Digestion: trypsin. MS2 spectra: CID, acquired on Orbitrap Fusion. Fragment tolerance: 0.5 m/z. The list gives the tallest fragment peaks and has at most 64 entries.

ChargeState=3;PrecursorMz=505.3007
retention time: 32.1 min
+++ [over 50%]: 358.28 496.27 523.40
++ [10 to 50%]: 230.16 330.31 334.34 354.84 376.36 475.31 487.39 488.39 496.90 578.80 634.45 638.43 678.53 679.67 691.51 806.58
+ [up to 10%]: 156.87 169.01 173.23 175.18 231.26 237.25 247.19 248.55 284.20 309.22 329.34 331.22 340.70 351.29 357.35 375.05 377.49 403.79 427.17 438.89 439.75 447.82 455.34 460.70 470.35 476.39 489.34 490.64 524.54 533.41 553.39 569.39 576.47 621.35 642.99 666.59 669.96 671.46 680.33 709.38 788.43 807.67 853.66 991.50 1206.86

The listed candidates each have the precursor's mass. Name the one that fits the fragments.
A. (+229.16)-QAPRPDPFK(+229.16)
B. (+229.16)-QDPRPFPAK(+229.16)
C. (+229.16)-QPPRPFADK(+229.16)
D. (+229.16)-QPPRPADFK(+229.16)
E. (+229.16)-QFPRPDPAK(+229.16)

The answer is (+229.16)-QPPRPADFK(+229.16), option D. Ion matches (b and y): 8 for A, 6 for B, 10 for C, 14 for D and 5 for E.

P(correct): 0.99
Peak assignments: 330.31 -> a1; 354.84 -> b4(2+); 358.28 -> b1; 376.36 -> y1; 438.89 -> b6(2+); 455.34 -> b2; 487.39 -> b7-18(2+); 496.27 -> b7(2+); 523.40 -> y2; 524.54 -> y2 isotope; 578.80 -> y8(2+); 621.35 -> y3-17; 638.43 -> y3; 691.51 -> y4-18 or b4-17; 709.38 -> y4; 806.58 -> y5; 807.67 -> y5 isotope; 991.50 -> b7